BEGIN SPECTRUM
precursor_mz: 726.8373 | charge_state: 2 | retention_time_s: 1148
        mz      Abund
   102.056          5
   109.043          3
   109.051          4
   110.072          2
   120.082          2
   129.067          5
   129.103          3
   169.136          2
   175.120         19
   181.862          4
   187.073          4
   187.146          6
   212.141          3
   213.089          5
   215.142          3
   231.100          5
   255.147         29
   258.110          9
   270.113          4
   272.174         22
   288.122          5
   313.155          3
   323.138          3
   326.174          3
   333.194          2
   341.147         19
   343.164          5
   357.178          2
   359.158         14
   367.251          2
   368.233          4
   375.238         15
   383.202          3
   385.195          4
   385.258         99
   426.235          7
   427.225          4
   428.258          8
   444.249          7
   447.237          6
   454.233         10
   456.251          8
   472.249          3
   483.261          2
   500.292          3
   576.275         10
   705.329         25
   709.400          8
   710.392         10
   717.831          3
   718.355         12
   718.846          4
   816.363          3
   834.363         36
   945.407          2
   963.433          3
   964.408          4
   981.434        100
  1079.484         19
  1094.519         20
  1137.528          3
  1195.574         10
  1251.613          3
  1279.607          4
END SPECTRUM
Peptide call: AGETIFEEENSAR - 0.99
PTMs: none; Molecular formula: C60H93N17O25; Calculated mass: 1451.6529 Da; Explained intensity: 52%; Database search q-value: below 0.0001; Protein: RmlC-like jelly roll fold (DEACI_3798, A0A8S0Y0P6); Location: 34-46; Order taken from the database: A1-G2, S11-A12
Interpreted peaks: immonium E = 102.056, immonium F = 120.082, b2 = 129.067, y1 = 175.120, internal GE = 187.073, internal TI-CO = 187.146, internal ET-H2O = 213.089, internal TI = 215.142, internal ET = 231.100, b3 = 258.110, internal GET-H2O = 270.113, internal GET = 288.122, y3 = 333.194, b4-H2O = 341.147, b4 = 359.158, a5 = 444.249, y4 = 447.237, b5-H2O = 454.233, b5 = 472.249, y5 = 576.275, y6 = 705.329, prec-H2O^2+ = 717.831, y7-H2O = 816.363, y7 = 834.363, y8-H2O = 963.433, y8-NH3 = 964.408, y8 = 981.434, y9 = 1094.519, y10 = 1195.574

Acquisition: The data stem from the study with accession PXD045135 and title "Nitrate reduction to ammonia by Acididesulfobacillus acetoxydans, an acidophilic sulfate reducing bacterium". Derived from Acididesulfobacillus acetoxydans. Experimental condition: strain: DSM 29876; material: cells; medium: anoxic basal medium with glycerol and yeast extract; time: mid-exponential phase; treatment: nitrate as electron acceptor (20 mM nitrate). Proteins were cut into peptides with trypsin. The measurements used Orbitrap Exploris 480 as the mass spectrometer and HCD for fragmentation.